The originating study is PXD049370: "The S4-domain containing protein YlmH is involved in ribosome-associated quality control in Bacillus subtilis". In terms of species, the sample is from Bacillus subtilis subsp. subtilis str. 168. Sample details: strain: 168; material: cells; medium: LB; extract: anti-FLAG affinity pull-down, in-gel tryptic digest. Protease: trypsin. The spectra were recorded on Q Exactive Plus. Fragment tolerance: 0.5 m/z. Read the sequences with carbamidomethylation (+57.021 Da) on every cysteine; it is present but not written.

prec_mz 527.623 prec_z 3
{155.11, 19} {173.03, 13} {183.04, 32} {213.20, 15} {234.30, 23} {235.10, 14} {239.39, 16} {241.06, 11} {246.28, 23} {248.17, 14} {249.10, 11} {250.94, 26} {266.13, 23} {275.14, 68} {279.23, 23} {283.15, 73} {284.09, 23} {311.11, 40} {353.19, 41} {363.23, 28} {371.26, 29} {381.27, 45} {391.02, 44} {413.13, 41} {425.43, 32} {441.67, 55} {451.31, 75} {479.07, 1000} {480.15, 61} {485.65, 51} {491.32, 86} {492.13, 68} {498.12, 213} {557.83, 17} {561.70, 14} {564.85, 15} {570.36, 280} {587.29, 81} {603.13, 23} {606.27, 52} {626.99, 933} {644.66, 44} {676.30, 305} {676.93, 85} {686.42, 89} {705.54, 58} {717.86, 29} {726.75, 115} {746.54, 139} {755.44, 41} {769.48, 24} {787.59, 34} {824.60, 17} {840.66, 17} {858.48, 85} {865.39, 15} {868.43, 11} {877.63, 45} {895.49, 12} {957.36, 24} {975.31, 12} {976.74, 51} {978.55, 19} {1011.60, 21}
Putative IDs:
- AGTVLYVTAVDTDKK	99%
Elemental formula: C70H117N17O24 | Intensity explained: 52% | Backbone bonds with an ion: 10 of 14 | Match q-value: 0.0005 | Residues whose order the peaks leave open: T8-A9, T12-K15
Identified fragments: 246.28 is y4^2+, 491.32 is y4, 498.12 is y14-18^3+, 570.36 is y10^2+, 587.29 is b6-18 or b12-18^2+, 606.27 is y5, 626.99 is y11^2+, 676.30 is y12^2+, 686.42 is b7-18, 705.54 is y6, 726.75 is y13^2+, 746.54 is y14-18^2+, 755.44 is y14^2+, 787.59 is b8-18, 858.48 is b9-18, 877.63 is y8, 976.74 is y9